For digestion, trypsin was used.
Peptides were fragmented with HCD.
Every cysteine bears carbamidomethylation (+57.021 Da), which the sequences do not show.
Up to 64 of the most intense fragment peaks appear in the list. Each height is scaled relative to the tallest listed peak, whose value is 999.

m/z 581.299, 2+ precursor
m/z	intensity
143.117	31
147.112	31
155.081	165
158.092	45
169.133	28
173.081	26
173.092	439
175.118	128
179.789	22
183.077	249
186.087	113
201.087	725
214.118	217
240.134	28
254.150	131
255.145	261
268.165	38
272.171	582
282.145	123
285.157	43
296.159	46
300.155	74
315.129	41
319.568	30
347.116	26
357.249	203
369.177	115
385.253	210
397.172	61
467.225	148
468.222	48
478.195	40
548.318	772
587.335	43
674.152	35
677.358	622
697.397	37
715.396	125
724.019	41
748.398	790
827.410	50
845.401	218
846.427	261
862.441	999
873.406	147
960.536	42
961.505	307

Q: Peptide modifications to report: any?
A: No, none.

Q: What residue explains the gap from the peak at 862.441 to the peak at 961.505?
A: Between the peaks lies a gap of 99.064, matching valine (V), for which the residue mass is 99.068.

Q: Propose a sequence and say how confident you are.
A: EAVNAEYIPR - 99%

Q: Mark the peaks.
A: y1-17 = 158.092 | a2 = 173.092 | y1 = 175.118 | b2-18 = 183.077 | int(NA) = 186.087 | b2 = 201.087 | int(VN) = 214.118 | y2-17 = 255.145 | y2 = 272.171 | b3-18 = 282.145 | int(AVN) = 285.157 | b3 = 300.155 | int(NAE) = 315.129 | y3 = 385.253 | b4-17 = 397.172 | b5-18 = 467.225 | int(NAEY) = 478.195 | y4 = 548.318 | y5 = 677.358 | y6 = 748.398 | y7 = 862.441 | y8 = 961.505

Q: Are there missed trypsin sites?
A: None present.